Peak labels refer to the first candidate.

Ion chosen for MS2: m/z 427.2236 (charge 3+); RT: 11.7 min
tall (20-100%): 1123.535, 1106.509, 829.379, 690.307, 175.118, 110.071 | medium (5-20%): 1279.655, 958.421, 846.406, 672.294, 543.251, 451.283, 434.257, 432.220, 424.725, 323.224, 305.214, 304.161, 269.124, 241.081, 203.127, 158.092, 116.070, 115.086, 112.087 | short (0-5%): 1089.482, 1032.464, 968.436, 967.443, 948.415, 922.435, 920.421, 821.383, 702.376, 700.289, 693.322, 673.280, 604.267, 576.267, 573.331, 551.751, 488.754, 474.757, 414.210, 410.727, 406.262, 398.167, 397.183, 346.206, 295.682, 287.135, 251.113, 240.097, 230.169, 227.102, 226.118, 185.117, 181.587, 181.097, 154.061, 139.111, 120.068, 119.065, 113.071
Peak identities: 175.118 y1 +R, 304.161 y2 +E, 432.220 y3 +Q, 690.307 y5 +EE, 846.406 y6 +R, 434.257 b1 +(+304.21)-E, 295.682 b2^2 +R, 424.725 b4^2 +EE, 488.754 b5^2 +Q, 158.092 y1-NH3, 287.135 y2-NH3, 414.210 y3-H2O, 543.251 y4-H2O, 672.294 y5-H2O, 673.280 y5-NH3, 829.379 y6-NH3, 573.331 b2-NH3, 702.376 b3-NH3, 406.262 a1, 1279.655 p, 112.087 imm R-NH3, 305.214 whole tag
Best hit: (+304.21)-EREEQER - 95%
Monoisotopic mass: 1278.6489 Da | Share of listed intensity explained: 43% | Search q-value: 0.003 | Observed mass: 1278.649 Da | Order taken from the database: none

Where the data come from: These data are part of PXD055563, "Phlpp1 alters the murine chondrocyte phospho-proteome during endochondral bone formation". The sample is from Mus musculus. Sample details: material: chondrocytes; extract: total protein (unenriched); fraction: 12. Enzyme used for proteolysis: trypsin. The data come from Orbitrap Fusion Lumos.